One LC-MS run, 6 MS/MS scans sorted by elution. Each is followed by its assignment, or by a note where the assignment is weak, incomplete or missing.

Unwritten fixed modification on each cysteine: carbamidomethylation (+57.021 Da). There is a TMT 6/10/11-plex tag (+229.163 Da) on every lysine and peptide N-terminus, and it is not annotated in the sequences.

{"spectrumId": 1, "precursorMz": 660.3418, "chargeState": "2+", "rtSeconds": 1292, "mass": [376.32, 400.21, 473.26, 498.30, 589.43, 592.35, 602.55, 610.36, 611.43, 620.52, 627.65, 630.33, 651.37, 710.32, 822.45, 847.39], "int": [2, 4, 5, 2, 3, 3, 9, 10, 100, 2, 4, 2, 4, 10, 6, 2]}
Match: TS[+79.9663]PDHPK, 90%; or T[+79.9663]SPDHPK, 10%
The site of the modification is ambiguous.
Mods: phosphorylation on S2 | Molecular formula: C49[13C]8H93N12[15N]2O19P | Error: +0.2 ppm
Peak annotations (first sequence): 376.32 is y1, 400.21 is b2-H3PO4, 473.26 is y2, 498.30 is b2, 592.35 is y3-H2O, 610.36 is y3, 611.43 is p-H3PO4 2+, 651.37 is p-H2O 2+, 710.32 is b4, 822.45 is y5, 847.39 is b5

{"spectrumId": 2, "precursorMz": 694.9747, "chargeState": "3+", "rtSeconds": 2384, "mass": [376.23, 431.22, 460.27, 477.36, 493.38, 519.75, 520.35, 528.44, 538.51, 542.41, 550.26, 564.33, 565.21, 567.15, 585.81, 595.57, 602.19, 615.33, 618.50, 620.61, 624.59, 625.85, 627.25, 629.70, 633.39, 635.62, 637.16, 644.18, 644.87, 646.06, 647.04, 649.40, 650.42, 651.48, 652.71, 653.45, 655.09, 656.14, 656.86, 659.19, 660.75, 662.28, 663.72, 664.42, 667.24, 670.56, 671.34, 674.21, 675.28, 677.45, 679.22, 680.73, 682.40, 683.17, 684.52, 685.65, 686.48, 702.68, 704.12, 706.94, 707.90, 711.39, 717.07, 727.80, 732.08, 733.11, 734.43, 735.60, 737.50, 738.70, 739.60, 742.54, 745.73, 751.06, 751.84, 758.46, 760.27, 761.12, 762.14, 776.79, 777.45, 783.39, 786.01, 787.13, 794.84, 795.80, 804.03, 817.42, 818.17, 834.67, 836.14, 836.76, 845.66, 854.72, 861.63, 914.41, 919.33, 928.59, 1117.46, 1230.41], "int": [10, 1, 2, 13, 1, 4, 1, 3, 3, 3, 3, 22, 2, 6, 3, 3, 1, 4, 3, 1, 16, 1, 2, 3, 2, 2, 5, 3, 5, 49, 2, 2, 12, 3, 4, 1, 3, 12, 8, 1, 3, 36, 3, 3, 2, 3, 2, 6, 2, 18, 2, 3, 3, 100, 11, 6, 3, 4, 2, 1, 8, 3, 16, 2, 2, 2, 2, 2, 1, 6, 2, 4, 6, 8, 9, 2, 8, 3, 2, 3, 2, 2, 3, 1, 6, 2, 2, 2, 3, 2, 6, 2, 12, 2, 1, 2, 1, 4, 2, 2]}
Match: ETTGSES[+79.9663]DGGDSSSTK, 55%; or ETTGS[+79.9663]ESDGGDSSSTK, 35%; or ETT[+79.9663]GSESDGGDSSSTK, 5%
The site of the modification is ambiguous.
Peak annotations (first sequence): 376.23 is y1, 477.36 is y2, 564.33 is y3, 565.21 is y3 isotope, 624.59 is b11-H3PO4 2+, 662.28 is p-H3PO4 3+, 677.45 is a5, 684.52 is y12-H3PO4 2+, 711.39 is b13-H3PO4 2+, 717.07 is b12 2+, 760.27 is b13 2+, 845.66 is b15-H2O 2+

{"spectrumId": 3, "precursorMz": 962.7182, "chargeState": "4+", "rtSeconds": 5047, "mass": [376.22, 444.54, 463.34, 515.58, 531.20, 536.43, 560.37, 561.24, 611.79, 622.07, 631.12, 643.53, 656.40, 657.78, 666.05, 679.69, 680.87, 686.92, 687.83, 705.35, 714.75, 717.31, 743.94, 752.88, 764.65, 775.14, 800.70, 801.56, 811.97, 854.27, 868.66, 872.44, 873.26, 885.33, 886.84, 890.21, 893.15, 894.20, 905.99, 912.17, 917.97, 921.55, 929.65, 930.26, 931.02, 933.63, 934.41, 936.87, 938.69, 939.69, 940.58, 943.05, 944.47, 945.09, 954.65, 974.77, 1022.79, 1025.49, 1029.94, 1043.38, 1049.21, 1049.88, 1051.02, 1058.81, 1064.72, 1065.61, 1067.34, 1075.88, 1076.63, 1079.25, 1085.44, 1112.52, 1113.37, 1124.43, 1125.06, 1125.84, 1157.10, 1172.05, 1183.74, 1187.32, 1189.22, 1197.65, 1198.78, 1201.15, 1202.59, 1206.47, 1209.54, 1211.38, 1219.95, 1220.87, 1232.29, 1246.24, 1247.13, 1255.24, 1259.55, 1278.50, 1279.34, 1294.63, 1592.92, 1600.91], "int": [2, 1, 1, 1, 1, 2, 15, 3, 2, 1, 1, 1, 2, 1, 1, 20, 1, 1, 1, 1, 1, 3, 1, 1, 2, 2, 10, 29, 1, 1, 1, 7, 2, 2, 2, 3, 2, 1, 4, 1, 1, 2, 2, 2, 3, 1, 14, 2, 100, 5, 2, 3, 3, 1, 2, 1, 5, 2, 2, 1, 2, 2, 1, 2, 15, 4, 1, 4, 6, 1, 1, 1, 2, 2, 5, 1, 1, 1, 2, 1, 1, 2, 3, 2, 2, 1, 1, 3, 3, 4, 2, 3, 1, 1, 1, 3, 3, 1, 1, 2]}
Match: ASAPRPPPAPADGADPAPVEESEARPDGEGS[+79.9663]PSK, 85%
Mods: phosphorylation on S31 | Molecular formula: C155[13C]8H258N43[15N]2O60P | Error: -0.8 ppm
Peak annotations: 376.22 is y1, 560.37 is y3, 561.24 is y3 isotope, 656.40 is y11-H3PO4 2+, 679.69 is b12 2+, 800.70 is b15 2+, 872.44 is y7-H3PO4, 873.26 is y7-H3PO4 isotope, 938.69 is p-H3PO4 4+, 1246.24 is y22 2+

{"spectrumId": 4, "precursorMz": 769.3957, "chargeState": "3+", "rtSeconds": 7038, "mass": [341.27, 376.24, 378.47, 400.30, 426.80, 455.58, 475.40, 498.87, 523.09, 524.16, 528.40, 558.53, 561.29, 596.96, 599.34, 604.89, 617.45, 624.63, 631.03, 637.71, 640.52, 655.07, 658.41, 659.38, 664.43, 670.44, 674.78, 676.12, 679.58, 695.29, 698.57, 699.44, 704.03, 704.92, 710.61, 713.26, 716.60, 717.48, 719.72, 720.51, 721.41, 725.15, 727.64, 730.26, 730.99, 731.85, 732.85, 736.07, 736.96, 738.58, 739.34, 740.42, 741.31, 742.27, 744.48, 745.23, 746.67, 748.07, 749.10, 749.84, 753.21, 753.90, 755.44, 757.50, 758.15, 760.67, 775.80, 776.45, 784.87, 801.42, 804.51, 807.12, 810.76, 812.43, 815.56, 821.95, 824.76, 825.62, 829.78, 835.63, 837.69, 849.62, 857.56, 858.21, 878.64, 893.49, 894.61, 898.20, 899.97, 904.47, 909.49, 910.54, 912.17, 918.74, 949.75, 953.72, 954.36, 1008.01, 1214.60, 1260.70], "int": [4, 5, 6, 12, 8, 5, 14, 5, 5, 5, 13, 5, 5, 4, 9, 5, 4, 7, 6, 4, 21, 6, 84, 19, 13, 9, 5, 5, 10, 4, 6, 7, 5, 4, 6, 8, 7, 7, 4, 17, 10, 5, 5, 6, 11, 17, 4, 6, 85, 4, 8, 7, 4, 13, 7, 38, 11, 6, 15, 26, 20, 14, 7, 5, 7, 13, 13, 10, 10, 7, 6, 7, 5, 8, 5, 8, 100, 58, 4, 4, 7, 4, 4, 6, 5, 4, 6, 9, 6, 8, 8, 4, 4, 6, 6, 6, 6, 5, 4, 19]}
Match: LESVPPPPPS[+79.9663]PSAAAAGAPGAR, 75%; or LESVPPPPPSPS[+79.9663]AAAAGAPGAR, 25%
The site of the modification is ambiguous.
Peak annotations (first sequence): 400.30 is y4, 498.87 is y12 2+, 528.40 is y6, 599.34 is y7, 640.52 is b4-H2O, 658.41 is b4, 659.38 is b4 isotope, 670.44 is y8, 679.58 is y15 2+, 736.96 is p-H3PO4 3+, 755.44 is b5, 776.45 is y17 2+, 812.43 is y10, 824.76 is y18 2+, 949.75 is b7, 1260.70 is y14

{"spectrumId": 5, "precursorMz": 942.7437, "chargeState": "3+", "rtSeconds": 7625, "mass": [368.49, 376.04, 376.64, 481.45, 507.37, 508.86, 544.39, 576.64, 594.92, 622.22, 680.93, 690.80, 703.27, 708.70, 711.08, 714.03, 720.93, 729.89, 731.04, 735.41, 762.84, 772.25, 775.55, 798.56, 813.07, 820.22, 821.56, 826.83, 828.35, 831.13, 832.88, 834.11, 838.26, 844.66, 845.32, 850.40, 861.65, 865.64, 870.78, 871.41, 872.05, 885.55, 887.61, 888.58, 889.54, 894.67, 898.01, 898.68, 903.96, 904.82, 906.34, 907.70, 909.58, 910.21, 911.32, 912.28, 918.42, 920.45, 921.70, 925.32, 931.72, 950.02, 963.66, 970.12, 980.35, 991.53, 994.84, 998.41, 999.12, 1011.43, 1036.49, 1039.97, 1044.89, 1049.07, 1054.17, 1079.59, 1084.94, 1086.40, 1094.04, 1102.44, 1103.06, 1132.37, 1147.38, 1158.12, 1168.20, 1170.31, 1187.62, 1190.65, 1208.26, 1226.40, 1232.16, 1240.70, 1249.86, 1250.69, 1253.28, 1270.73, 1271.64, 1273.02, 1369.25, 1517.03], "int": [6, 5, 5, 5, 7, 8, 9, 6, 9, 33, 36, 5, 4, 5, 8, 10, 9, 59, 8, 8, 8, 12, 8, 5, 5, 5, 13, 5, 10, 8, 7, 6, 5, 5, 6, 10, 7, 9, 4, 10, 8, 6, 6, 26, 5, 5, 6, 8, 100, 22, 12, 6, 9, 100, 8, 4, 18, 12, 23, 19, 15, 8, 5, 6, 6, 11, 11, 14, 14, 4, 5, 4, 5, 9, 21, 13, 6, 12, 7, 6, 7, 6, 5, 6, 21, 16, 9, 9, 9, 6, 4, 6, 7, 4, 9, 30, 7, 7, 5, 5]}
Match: EENQTGPTTT[+79.9663]PS[+79.9663]DTQDLDMK, 70%; or EENQTGPTTTPS[+79.9663]DT[+79.9663]QDLDMK, 15%; or EENQTGPTTT[+79.9663]PSDT[+79.9663]QDLDMK, 10%
The site of the modification is ambiguous.
Peak annotations (first sequence): 376.04 is y1, 507.37 is y2, 622.22 is y3, 680.93 is y10-H3PO4 2+, 720.93 is y10-H2O 2+, 729.89 is y10 2+, 735.41 is y4, 820.22 is y11 2+, 831.13 is b5, 850.40 is y5, 870.78 is y12 2+, 910.21 is p-H3PO4 3+, 921.70 is y13 2+, 925.32 is b14 2+, 998.41 is y15 2+, 1049.07 is y16 2+, 1054.17 is b17-H3PO4 2+, 1079.59 is y7, 1086.40 is b8, 1170.31 is y18 2+ or b9-NH3, 1187.62 is b9

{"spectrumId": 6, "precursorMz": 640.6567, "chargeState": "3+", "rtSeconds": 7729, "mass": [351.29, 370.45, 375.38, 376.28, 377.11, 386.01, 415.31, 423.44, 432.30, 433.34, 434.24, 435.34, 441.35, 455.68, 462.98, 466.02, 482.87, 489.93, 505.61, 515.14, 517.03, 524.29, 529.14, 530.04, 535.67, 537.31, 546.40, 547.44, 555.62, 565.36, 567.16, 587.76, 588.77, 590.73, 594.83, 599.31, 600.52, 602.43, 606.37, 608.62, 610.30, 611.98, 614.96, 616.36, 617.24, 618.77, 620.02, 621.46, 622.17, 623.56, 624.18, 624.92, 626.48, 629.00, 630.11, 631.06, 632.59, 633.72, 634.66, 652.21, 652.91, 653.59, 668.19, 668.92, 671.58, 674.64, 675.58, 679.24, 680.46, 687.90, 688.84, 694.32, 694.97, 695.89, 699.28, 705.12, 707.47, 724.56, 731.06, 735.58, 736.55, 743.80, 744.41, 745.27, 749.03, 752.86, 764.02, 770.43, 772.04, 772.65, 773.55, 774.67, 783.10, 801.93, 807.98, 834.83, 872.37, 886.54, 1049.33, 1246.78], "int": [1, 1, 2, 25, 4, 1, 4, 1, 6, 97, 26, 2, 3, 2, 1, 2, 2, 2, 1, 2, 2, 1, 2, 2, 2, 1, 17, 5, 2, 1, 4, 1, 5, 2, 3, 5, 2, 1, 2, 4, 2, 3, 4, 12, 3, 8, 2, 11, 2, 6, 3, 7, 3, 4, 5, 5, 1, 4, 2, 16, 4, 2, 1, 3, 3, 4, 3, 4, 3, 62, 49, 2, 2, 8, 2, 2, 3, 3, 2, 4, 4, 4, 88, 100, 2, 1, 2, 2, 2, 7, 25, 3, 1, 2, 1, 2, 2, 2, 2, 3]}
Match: SSSS[+79.9663]TMLDGAGALGK, 30%; or SS[+79.9663]SSTMLDGAGALGK, 20%; or SSS[+79.9663]STMLDGAGALGK, 20%; or SSSST[+79.9663]MLDGAGALGK, 20%
The site of the modification is ambiguous.
Peak annotations (first sequence): 376.28 is y1, 377.11 is y1 isotope, 415.31 is y2-H2O, 433.34 is y2, 434.24 is y2 isotope, 546.40 is y3, 547.44 is y3 isotope, 652.21 is b11 2+, 687.90 is b12 2+, 744.41 is b13 2+, 745.27 is y6

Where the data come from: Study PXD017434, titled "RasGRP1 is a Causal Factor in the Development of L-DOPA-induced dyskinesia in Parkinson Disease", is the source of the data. Sampled organism(s): Mus musculus. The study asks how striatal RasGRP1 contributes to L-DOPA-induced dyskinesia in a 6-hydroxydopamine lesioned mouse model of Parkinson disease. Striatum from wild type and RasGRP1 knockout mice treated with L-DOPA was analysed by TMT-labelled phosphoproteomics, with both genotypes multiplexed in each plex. Striatum lysed in RIPA, acetone precipitated, reduced/alkylated, trypsin digested, TMT labelled and pooled; phosphopeptides enriched with Fe-NTA; nanoLC on PepMap C18 (240 min gradient), Orbitrap Fusion SPS-MS3. Sample details: material: striatum; treatment: L-DOPA; extract: phosphopeptide enrichment (Fe-NTA). Enzyme: trypsin. Acquisition details: instrument Orbitrap Fusion, fragmentation CID. MS2 resolution: low (0.5 m/z tolerance).